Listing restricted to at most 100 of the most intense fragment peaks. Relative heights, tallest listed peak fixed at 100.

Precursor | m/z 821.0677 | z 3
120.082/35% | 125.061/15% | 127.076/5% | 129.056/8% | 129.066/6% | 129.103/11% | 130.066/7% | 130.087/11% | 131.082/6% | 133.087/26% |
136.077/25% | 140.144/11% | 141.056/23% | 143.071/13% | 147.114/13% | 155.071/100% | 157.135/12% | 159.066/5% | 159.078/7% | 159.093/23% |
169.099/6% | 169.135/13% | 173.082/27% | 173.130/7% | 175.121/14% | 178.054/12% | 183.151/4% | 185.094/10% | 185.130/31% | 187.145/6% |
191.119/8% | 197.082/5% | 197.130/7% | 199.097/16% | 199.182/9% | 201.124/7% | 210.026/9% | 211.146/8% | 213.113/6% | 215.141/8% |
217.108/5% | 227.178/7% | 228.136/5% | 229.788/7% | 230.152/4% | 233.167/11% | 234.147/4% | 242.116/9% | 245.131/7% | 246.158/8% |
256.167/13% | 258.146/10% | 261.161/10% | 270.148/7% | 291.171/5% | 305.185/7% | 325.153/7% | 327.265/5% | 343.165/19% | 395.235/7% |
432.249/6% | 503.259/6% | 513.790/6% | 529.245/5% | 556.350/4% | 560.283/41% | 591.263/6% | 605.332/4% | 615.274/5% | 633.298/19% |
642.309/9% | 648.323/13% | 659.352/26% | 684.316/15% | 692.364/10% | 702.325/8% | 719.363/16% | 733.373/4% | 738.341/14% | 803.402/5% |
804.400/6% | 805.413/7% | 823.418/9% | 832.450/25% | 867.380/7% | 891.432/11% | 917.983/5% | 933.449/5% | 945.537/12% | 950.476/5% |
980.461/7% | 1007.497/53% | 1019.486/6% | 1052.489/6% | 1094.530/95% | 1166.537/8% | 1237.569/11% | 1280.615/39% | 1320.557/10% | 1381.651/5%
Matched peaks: 147.114 (y1 +K); 432.249 (y4 +GVE); 648.323 (y6 +SE); 719.363 (y7 +A); 832.450 (y8 +I); 945.537 (y9 +I); 211.146 (b2 +IP); 1320.557 (b11); 129.103 (y1-H2O); 130.087 (y1-NH3); 258.146 (y2-H2O); 933.449 (y17-H2O(2+)); 183.151 (a2); 120.082 (Imm-F); 136.077 (Imm-Y)
Top hit: IPFYGSYTEM[+15.9949]DPVIIASEGVEK
Assignment confidence: 90%
Chemical formula: C112H169N23O37S
Calculated mass: 2460.1770 Da
Explained intensity: 16%
Bond coverage: 8 of 21
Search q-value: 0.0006
Protein match: Signal recognition particle subunit SRP54 (SRP54, P61011)
Organism: Homo sapiens
Residues whose order the peaks leave open: I1-P2, F3-D11, P12-V13, S17-E18, G19-E21

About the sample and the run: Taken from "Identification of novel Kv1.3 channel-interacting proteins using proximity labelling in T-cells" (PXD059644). Species: Homo sapiens. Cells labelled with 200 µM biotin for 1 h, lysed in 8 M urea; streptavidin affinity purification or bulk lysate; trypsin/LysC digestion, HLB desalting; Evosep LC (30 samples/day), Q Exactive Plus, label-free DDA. Recorded for this sample: strain: Jurkat clone E6-1; material: cells; medium: RPMI-1640 with 10% FBS. The digesting enzyme was trypsin. The software merged each recognised isotope cluster into one peak at charge 1.